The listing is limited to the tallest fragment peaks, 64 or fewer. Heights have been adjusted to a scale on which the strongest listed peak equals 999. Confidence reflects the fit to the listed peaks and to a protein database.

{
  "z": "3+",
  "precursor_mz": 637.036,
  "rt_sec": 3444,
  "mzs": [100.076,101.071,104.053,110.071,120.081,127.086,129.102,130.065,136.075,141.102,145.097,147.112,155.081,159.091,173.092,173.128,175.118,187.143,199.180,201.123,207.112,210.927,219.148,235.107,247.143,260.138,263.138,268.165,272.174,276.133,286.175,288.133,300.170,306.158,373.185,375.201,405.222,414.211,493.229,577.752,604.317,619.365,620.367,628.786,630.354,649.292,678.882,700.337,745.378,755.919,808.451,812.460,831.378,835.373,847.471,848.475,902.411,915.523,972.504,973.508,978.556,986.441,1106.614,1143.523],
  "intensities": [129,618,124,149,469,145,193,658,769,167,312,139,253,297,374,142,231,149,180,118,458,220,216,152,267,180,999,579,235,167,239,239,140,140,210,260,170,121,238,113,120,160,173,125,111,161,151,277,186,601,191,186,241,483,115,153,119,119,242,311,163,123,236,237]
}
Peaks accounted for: 147.112: y1 | 808.451: y7 | 978.556: y9 | 1106.614: y10 | 678.882: y12^2+ | 755.919: y14^2+ | 812.460: y15^2+ | 173.092: b2 | 286.175: b3 | 129.102: y1-18 | 201.123: y2-17 | 155.081: b2-18 | 268.165: b3-18 | 145.097: a2 | 405.222: internal LPGH | 604.317: internal PGHIQA | 101.071: Imm-Q | 110.071: Imm-H | 136.075: Imm-Y
Matches:
- ATLLPGHIQAVYVQSIAK (very likely, 90%)
Modifications: none | Theoretical neutral mass: 1908.0833 Da | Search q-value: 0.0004 | Protein match: AP-3 complex subunit delta (LOC116301682, A0A6P8IID1) | Protein positions: 492-509 | Order taken from the database: A1-T2, P5-G6, H7-I8, A10-V11, Y12-A17

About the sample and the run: Sample origin: Actinia fragacea. Experimental condition: material: nematocysts; extract: SDT buffer protein extract, trypsin digest. Proteolysis was carried out with trypsin. The spectra were recorded on Q Exactive HF.